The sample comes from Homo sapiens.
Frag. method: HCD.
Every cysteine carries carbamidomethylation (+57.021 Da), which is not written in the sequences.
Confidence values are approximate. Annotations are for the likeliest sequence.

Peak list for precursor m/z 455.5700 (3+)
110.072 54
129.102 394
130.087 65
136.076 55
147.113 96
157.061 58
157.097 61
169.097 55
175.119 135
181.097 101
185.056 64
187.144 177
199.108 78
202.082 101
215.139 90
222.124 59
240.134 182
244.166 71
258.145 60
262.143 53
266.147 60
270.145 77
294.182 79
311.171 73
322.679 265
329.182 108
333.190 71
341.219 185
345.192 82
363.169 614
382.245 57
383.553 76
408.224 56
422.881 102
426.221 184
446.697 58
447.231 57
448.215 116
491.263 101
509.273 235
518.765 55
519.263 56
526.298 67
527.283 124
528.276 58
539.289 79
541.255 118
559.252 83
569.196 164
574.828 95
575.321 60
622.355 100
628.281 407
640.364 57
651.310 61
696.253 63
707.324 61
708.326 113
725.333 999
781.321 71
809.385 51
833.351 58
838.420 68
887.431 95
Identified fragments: 110.072 (H immonium), 169.097 (internal AP), 175.119 (y1), 181.097 (internal PT-H2O), 187.144 (internal TL-CO), 199.108 (internal PT), 215.139 (internal TL), 240.134 (b2-H2O), 258.145 (b2), 270.145 (internal APT), 311.171 (b3-H2O), 329.182 (b3), 363.169 (y6++), 408.224 (b4-H2O), 426.221 (y3), 509.273 (b5-H2O), 518.765 (y9++), 519.263 (y9++ isotope), 527.283 (b5), 622.355 (b6-H2O), 628.281 (y5), 640.364 (b6), 707.324 (y6-H2O), 725.333 (y6), 838.420 (y7)
Best hit: EKAPTLPSDNHR - high
Mass error: +2.7 ppm
Cleavages seen: 7 of 11
Order not shown by the fragments: E1-K2, P4-T5, S8-D9, N10-H11